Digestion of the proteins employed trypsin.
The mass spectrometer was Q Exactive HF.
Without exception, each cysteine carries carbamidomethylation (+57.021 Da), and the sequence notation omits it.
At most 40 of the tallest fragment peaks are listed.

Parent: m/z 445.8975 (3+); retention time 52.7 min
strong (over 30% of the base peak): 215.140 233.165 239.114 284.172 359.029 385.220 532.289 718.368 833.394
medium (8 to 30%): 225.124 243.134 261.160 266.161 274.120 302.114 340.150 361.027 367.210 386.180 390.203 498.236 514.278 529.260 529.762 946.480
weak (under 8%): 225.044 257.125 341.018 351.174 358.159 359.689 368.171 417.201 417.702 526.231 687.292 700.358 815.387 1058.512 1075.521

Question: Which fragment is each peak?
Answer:
ion	m/z
internal-IE-CO	215.140
internal-IE-H2O	225.124
a(2)	233.165
internal-TH	239.114
internal-IE	243.134
b(2)	261.160
y(2)-H2O	266.161
internal-DW-CO	274.120
y(2)	284.172
internal-DW	302.114
internal-ELD-H2O	340.150
y(5)-NH3²⁺	351.174
internal-ELD	358.159
y(5)²⁺	359.689
y(3)-H2O	367.210
internal-FTH-H2O	368.171
y(3)	385.220
internal-FTH	386.180
b(3)	390.203
y(6)²⁺	417.201
y(6)²⁺ 13C	417.702
y(4)-H2O	514.278
y(8)-H2O²⁺	529.260
y(8)-H2O²⁺ 13C	529.762
y(4)	532.289
y(5)-H2O	700.358
y(5)	718.368
y(6)-H2O	815.387
y(6)	833.394
y(7)	946.480
y(8)	1075.521

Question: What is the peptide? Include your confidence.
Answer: FIELDWFTHK
Confidence in the match: 99%
Alternative assignments: none close

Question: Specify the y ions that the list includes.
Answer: y2, y3, y4, y5, y6, y7 and y8.